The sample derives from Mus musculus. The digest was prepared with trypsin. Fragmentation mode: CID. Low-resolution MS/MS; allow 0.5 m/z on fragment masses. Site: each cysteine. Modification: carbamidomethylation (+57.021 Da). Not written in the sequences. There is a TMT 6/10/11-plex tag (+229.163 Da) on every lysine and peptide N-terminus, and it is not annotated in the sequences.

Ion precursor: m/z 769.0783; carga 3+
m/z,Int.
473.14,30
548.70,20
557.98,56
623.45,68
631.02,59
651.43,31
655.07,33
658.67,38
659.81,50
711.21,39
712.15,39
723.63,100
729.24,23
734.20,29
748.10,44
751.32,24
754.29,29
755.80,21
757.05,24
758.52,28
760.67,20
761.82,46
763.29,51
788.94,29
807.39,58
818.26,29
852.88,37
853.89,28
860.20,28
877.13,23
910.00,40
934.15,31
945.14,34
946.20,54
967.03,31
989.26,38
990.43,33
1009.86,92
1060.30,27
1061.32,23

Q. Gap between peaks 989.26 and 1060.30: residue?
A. The step is 71.04; alanine (A) has residue mass 71.04 and matches it.

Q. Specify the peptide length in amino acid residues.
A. It contains 18 residues.

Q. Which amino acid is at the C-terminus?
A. Arginine (R).

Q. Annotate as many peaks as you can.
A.
557.98 → b8 2+
623.45 → b9 2+
658.67 → b10 2+
723.63 → b11 2+
729.24 → y6
763.29 → precursor-H2O 3+
788.94 → b12 2+
852.88 → b13 2+
945.14 → b15 2+
989.26 → y8
1009.86 → b16 2+
1060.30 → y9

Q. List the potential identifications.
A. RLTDLASQMAEMQLAELR (99%)